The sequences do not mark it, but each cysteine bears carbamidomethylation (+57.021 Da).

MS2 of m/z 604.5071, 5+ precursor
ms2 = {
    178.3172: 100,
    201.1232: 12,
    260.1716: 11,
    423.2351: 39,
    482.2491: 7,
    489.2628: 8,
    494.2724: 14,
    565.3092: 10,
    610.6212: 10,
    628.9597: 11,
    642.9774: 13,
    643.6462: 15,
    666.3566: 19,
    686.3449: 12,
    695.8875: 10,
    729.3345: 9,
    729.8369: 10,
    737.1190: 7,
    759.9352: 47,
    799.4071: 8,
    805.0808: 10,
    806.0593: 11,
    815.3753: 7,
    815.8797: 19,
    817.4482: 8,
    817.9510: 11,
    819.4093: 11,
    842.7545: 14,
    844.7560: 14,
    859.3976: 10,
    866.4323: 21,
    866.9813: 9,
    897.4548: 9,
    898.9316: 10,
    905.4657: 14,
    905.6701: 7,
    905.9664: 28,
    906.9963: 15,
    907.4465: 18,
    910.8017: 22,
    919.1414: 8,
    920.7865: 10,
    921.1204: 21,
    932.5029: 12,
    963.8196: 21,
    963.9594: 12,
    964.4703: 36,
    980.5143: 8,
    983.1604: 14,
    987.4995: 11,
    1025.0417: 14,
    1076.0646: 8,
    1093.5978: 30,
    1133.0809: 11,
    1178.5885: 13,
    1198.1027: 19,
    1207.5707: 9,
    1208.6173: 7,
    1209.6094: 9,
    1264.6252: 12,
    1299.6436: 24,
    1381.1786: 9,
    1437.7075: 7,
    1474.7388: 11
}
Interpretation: GGKYAATSQVLLPSKDVMQGTDEHVVCK
Confidence in the match: confident, 99%
Alternatives: none
Modifications: only the fixed ones
Theoretical neutral mass: 3017.4950 Da
Mass error: +1.3 ppm
Share of listed intensity explained: 41%
Cleavages seen: 17 of 27
Source protein: Immunoglobulin heavy constant mu (IGHM, P01871)
Organism: Homo sapiens
Neutral mass: 3017.499 Da
Residues whose order the peaks leave open: G1-K3, S8-V10, P13-S14, Q19-G20, T21-D22, E23-H24, V25-C27
Assigned peaks: 610.6212 y16(3+), 489.2628 z4, 815.3753 z14(2+), 963.9594 z17(2+), 642.9774 z17(3+), 842.7545 z23(3+), 866.4323 z24(3+), 920.7865 z25(3+), 482.2491 b10(2+), 260.1716 c3, 423.2351 c4, 494.2724 c5, 565.3092 c6, 666.3566 c7, 980.5143 c10, 1093.5978 c11, 695.8875 c14(2+), 759.9352 c15(2+), 817.4482 c16(2+), 866.9813 c17(2+), 932.5029 c18(2+), 1025.0417 c20(2+), 1133.0809 c22(2+), 963.8196 c27(3+), 817.9510 c16(2+) isotope, 921.1204 z25(3+) isotope

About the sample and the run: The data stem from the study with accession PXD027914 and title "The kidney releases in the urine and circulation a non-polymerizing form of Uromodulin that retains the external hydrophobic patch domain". The sample comes from Homo sapiens. Sample conditions: method: Orbitrap Fusion Lumos, trypsin digest, EThcD. Digestion enzyme: trypsin. Spectra were acquired by EThcD fragmentation.